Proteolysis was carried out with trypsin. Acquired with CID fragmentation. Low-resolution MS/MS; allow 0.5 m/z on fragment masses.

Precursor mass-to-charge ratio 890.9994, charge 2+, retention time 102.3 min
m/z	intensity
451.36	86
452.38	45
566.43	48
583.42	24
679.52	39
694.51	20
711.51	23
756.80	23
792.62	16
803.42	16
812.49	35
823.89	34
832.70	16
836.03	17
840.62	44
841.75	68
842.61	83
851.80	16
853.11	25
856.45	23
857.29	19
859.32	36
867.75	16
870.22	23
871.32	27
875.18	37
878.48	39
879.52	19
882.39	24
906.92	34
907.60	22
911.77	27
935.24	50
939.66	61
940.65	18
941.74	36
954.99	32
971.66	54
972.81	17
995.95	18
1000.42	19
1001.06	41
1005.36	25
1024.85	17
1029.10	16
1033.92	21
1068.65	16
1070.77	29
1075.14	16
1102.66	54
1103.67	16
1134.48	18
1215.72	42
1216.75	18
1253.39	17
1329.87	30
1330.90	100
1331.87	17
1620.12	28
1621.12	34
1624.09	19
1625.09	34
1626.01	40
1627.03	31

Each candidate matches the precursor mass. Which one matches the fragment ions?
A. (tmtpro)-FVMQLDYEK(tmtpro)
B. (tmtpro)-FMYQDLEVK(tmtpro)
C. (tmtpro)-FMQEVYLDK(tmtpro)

Answer: C
Matched fragment ions of the b and y series: 5 for A, 9 for B and 15 for C.

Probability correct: 0.99
Fragment annotation: y1 451.36 | y2 566.43 | b2 583.42 | y3 679.52 | b3-NH3 694.51 | b3 711.51 | b4 840.62 | y4 842.61 | precursor-H2O²⁺ 882.39 | b5 939.66 | b5 M+1 940.65 | y5 941.74 | y6 1070.77 | b6 1102.66 | b6 M+1 1103.67 | b7 1215.72 | b7 M+1 1216.75 | y8 1329.87 | b8 1330.90 | b8 M+1 1331.87